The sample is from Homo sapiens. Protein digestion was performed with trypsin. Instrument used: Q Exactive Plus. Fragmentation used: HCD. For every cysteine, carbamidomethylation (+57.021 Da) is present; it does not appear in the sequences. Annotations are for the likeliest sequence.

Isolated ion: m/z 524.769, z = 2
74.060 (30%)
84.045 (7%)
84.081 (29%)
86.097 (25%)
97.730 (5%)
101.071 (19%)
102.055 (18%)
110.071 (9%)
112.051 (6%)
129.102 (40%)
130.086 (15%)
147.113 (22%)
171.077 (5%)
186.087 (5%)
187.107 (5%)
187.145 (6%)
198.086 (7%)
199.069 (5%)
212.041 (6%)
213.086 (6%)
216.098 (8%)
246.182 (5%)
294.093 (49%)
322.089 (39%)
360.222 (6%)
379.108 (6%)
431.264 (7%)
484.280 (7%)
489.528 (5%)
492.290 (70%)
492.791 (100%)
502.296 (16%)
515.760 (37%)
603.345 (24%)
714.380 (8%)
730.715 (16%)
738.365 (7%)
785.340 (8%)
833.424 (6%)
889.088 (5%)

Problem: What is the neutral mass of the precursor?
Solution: In daltons, 1047.523, from (m/z − 1.00728) × 2.

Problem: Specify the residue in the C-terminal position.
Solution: K, lysine.

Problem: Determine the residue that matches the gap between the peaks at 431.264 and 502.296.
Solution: Measured gap 71.032 versus residue mass 71.037: a match to alanine (A).

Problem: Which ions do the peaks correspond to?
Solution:
m/z 147.113: y1
m/z 246.182: y2
m/z 360.222: y3
m/z 431.264: y4
m/z 502.296: y5
m/z 603.345: y6
m/z 833.424: y8
m/z 216.098: b2
m/z 129.102: y1-18
m/z 130.086: y1-17
m/z 714.380: y7-18
m/z 198.086: b2-18
m/z 199.069: b2-17
m/z 785.340: b8-18
m/z 101.071: a1
m/z 515.760: prec-18^2
m/z 74.060: immonium T
m/z 84.045: immonium E-18
m/z 84.081: immonium K-17
m/z 102.055: immonium E

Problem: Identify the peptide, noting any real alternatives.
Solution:
#1 QSTETAANVK - 99%